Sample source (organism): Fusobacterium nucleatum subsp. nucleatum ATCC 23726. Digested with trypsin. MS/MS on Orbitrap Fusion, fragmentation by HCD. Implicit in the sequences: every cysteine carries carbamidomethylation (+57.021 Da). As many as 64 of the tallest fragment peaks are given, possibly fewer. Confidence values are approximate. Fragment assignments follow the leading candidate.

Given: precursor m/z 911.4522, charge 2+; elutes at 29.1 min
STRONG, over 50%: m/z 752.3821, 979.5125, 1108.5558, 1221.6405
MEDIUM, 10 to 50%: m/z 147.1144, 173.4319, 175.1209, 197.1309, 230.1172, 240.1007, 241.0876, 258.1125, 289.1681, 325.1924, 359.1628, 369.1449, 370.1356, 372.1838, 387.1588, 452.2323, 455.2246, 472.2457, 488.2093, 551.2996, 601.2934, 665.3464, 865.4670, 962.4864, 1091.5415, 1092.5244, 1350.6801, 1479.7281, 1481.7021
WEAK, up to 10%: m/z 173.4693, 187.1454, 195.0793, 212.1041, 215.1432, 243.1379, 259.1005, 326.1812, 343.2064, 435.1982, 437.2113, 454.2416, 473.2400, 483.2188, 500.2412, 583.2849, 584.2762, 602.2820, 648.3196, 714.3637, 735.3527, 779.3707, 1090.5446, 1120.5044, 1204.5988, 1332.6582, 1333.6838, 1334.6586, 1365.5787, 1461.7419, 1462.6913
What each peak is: {"175.12": "y1 +R", "289.17": "y2 +N", "452.23": "y3 +Y", "551.30": "y4 +V", "665.35": "y5 +N", "752.38": "y6 +S", "865.47": "y7 +I", "979.51": "y8 +N", "1108.56": "y9 +E", "1221.64": "y10 +I", "1350.68": "y11 +E", "1479.73": "y12 +E", "215.14": "b2 +IT", "343.21": "b3 +Q", "472.25": "b4 +E", "601.29": "b5 +E", "435.20": "y3-NH3", "648.32": "y5-NH3", "735.35": "y6-NH3", "962.49": "y8-NH3", "1090.54": "y9-H2O", "1091.54": "y9-NH3", "1204.60": "y10-NH3", "1332.66": "y11-H2O", "1461.74": "y12-H2O", "1462.69": "y12-NH3", "197.13": "b2-H2O", "325.19": "b3-H2O", "326.18": "b3-NH3", "454.24": "b4-H2O", "455.22": "b4-NH3", "583.28": "b5-H2O", "187.15": "a2", "212.10": "int TQ-H2O", "230.12": "int TQ", "240.10": "int QE-H2O", "243.14": "int EI", "258.11": "int QE", "359.16": "int TQE", "369.14": "int QEE-H2O", "372.18": "int EEI", "387.16": "int QEE", "488.21": "int TQEE", "500.24": "int QEEI"}
Sequence: ITQEEIENISNVYNR - 0.99
Mods: none; Share of listed intensity explained: 83%; Cleavages seen: 13 of 14